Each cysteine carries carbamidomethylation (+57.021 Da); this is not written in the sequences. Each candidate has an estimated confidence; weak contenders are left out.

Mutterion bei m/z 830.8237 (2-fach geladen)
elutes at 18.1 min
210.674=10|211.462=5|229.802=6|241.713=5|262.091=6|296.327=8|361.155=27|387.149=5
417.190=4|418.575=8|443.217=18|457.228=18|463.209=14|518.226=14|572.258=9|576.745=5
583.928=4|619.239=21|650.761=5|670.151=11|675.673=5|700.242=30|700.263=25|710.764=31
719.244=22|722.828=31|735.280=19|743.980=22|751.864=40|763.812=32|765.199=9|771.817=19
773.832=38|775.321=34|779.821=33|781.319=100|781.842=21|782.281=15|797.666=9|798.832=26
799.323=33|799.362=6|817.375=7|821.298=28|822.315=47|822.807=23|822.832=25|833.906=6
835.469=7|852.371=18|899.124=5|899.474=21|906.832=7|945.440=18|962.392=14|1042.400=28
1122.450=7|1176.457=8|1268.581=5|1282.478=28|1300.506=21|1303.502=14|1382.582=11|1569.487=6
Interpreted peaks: 262.091 = b2; 361.155 = b3; 619.239 = b5; 650.761 = y10²⁺; 700.263 = y5; 781.842 = precursor-H3PO4²⁺; 798.832 = precursor-CH4SO²⁺; 822.315 = precursor-NH3²⁺; 1042.400 = y8; 1282.478 = y10-H2O; 1300.506 = y10
Matches:
#1 M(ox)NVEEDVQEEQS(ph)K | 90%
Formula: C62H102N17O32PS; Intensity explained: 22%; Bond coverage: 4 of 12; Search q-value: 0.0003; Protein's organism: Homo sapiens; Observed mass: 1659.633 Da; Residues the ladder does not order: M1-N2, D6-Q8, E9-K13

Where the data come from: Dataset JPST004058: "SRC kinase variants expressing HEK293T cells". The sample material stems from Homo sapiens. Sample conditions: strain: HEK293T; material: cell lysate; extract: TiO2 phosphopeptide enrichment. The protease here was trypsin.